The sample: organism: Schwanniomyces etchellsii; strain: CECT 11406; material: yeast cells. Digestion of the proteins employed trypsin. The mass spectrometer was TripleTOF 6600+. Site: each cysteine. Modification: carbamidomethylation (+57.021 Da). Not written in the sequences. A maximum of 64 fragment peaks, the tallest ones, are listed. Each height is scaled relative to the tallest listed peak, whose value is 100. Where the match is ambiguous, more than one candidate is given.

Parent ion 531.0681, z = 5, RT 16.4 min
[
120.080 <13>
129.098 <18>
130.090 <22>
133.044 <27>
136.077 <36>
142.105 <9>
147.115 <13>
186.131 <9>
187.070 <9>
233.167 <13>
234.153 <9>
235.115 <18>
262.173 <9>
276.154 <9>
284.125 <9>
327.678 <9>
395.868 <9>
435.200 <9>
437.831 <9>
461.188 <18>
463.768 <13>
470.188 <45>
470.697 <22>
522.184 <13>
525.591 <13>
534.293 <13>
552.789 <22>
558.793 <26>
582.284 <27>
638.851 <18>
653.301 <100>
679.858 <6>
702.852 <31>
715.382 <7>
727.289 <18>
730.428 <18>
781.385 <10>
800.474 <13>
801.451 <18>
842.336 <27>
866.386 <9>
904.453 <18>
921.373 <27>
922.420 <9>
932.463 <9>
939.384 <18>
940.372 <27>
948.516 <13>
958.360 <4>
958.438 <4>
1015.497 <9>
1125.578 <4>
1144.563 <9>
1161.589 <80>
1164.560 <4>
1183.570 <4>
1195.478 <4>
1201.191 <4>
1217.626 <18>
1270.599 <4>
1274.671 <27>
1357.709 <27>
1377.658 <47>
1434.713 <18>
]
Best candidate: GKPHPHIWYTCLGSLNTERQEK (90%)
Intensity explained: 32%
Bonds covered: 9 of 21
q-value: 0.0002
Order not fixed by the main ion series: G1-H6, I7-Y9, S14-L15, N16-Q20
Identified fragments: 133.04 is Imm-C(cam) | 136.08 is Imm-Y | 147.12 is y(1) | 276.15 is y(2) | 327.68 is b(6)^2 | 552.79 is y(9)^2 | 558.79 is b(9)^2 | 904.45 is y(7) | 1144.56 is y(10)-NH3 | 1161.59 is y(10) | 1217.63 is b(10) | 1274.67 is y(11) | 1377.66 is b(11) | 1434.71 is y(12)